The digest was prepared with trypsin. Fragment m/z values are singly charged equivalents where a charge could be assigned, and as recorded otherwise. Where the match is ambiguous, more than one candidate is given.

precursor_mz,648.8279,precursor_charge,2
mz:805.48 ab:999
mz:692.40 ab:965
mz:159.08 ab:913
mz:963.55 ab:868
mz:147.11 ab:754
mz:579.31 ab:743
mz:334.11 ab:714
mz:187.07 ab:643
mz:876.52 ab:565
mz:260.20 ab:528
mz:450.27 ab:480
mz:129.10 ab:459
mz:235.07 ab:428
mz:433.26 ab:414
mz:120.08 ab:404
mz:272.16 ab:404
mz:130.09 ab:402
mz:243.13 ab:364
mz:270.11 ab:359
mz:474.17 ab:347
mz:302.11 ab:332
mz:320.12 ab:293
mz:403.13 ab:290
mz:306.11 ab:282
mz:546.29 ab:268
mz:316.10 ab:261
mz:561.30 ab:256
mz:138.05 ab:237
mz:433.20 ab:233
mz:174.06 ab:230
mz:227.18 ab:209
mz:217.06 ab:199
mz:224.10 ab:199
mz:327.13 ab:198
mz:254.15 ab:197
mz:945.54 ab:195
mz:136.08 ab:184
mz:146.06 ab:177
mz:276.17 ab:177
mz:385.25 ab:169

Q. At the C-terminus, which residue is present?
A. That is lysine (K).

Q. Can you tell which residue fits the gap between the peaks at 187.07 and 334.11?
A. The gap amounts to 147.04; the matching residue is methionine (M) with oxidation at residue mass 147.04.

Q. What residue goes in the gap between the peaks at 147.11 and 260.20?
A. The gap equals 113.09 and corresponds to leucine or isoleucine (L/I), which has a residue mass of 113.08.

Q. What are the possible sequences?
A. DAM[+15.9949]SALLEW[+3.9949]LK
Match probability: 90%

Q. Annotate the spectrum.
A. 129.10 y1-H2O; 130.09 y1-NH3; 147.11 y1; 159.08 a2; 187.07 b2; 217.06 M[+15.9949]S-H2O internal; 227.18 LL internal; 235.07 M[+15.9949]S internal; 243.13 LE internal; 254.15 SAL-H2O internal; 260.20 y2; 270.11 b3-CH4SO; 272.16 SAL internal; 302.11 EW[+3.9949]-H2O internal; 306.11 a3; 316.10 b3-H2O; 320.12 EW[+3.9949] internal; 334.11 b3; 385.25 SALL internal; 403.13 b4-H2O; 450.27 y3; 474.17 b5-H2O; 546.29 LLEW[+3.9949] internal; 561.30 y4-H2O; 579.31 y4; 692.40 y5; 805.48 y6; 876.52 y7; 945.54 y8-H2O; 963.55 y8

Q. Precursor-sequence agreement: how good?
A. The calculated value is m/z 648.8288, and the resulting error is -1.5 ppm.

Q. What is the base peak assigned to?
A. The signal at m/z 805.48 is annotated y6: the last 6 residues (LLEWLK), charge 1+.

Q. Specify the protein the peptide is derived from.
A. Uncharacterized protein LOC118277469 isoform X1 (LOC118277469, A0A9R0EX24, Spodoptera frugiperda), residues 8419 to 8429 (other genes whose proteins hold it: 1).

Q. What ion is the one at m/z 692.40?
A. The peak at m/z 692.40 belongs to y5, i.e. the last 5 residues (LEWLK), charge 1+.